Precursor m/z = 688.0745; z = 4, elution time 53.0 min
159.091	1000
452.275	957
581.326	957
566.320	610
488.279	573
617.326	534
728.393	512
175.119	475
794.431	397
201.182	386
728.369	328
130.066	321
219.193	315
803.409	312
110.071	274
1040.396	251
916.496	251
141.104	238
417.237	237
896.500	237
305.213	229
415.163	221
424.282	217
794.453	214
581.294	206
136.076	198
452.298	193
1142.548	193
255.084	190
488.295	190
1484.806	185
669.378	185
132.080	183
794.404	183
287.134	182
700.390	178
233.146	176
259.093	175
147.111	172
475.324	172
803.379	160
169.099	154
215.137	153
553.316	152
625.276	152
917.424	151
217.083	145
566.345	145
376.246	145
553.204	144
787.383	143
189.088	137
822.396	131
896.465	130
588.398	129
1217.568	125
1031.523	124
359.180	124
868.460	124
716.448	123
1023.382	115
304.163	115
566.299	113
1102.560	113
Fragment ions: [(110.071, "imm(H)"), (159.091, "imm(W)"), (175.119, "y1"), (287.134, "y2-NH3"), (304.163, "y2"), (305.213, "tag ion"), (424.282, "a1"), (452.275, "b1"), (488.279, "y4"), (566.320, "b2"), (617.326, "y5"), (625.276, "int PFNEH"), (794.431, "b4"), (803.409, "y6"), (916.496, "y7"), (917.424, "b13^2+"), (1031.523, "y8"), (1102.560, "y9"), (1217.568, "y10")]
Proposed peptides:
* (itraq8)-FNLDPFNEHNDADLWEALER 0.99
Mods: an iTRAQ 8-plex tag on the N-terminus; Elemental formula: C116[13C]7H177N32[15N]O39; Intensity explained: 42%; Bonds covered: 12 of 19; Neutral mass: 2748.269 Da; Order not fixed by the main ion series: L3-D4, P5-N10, A17-L18

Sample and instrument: Sampled organism(s): Arachis hypogaea. Sample conditions: run type: fraction series; material: shell; extract: high-pH reversed-phase peptide fraction; itraq channels: mixed treatment conditions. The proteins were cleaved with trypsin. What were the spectra measured on? TripleTOF 5600.